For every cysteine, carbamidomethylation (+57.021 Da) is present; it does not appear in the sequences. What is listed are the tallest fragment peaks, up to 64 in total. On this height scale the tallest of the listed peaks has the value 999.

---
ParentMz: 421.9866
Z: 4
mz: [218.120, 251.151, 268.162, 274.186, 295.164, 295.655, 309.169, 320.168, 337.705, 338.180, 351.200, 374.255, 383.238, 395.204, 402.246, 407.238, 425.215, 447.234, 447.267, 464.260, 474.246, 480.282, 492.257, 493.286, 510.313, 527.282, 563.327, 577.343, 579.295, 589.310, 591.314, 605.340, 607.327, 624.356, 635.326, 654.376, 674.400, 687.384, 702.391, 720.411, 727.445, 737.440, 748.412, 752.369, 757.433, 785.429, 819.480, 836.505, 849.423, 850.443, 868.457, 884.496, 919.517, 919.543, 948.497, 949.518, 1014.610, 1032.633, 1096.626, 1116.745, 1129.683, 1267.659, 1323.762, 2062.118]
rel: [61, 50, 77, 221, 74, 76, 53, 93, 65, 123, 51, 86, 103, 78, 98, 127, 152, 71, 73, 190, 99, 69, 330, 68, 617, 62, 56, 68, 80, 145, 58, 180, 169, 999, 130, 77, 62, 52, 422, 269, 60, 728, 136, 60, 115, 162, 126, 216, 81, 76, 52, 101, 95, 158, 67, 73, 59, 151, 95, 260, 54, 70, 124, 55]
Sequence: PSLHGPLM(ox)VLNHVVR 99%
Error: -4.1 ppm; Matched intensity: 69%; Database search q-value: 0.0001; Protein: Ran GTPase-activating protein 1 (Rangap1, P46061); Residues: 535-549; Species: Mus musculus; Precursor neutral mass: 1683.917 Da; Cleavage: one end was not made by the enzyme; Order not shown by the fragments: P1-H4, H12-V13, V14-R15
Fragment ions: {"274.186": "y2 +VR", "510.313": "y4 +HV", "624.356": "y5 +N", "737.440": "y6 +L", "836.505": "y7 +V", "1096.626": "y9 +LM(ox)", "218.120": "b4++", "492.257": "b5 +G", "589.310": "b6 +P", "702.391": "b7 +L", "849.423": "b8 +M(ox)", "425.215": "b8++", "948.497": "b9 +V", "493.286": "y4-NH3", "607.327": "y5-NH3", "720.411": "y6-NH3", "819.480": "y7-NH3", "919.543": "y8-CH4SO", "1032.633": "y9-CH4SO", "1129.683": "y10-CH4SO", "1323.762": "y12-CH4SO", "785.429": "y14-H2O++", "474.246": "b5-H2O", "884.496": "b9-CH4SO", "464.260": "a5", "674.400": "a7", "251.151": "int LH", "268.162": "int GPL", "320.168": "int SLH-H2O", "338.180": "int SLH", "395.204": "int SLHG"}

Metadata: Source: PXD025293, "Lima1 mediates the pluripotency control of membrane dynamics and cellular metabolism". Source species: Mus musculus. Recorded for this sample: treatment: proximity-dependent biotinylation of Lima1 interactors; extract: anti-biotin antibody enrichment of biotinylated peptides. The proteins were cleaved with trypsin. Data were collected on timsTOF Pro. Fragment m/z values are singly charged equivalents where a charge could be assigned, and as recorded otherwise.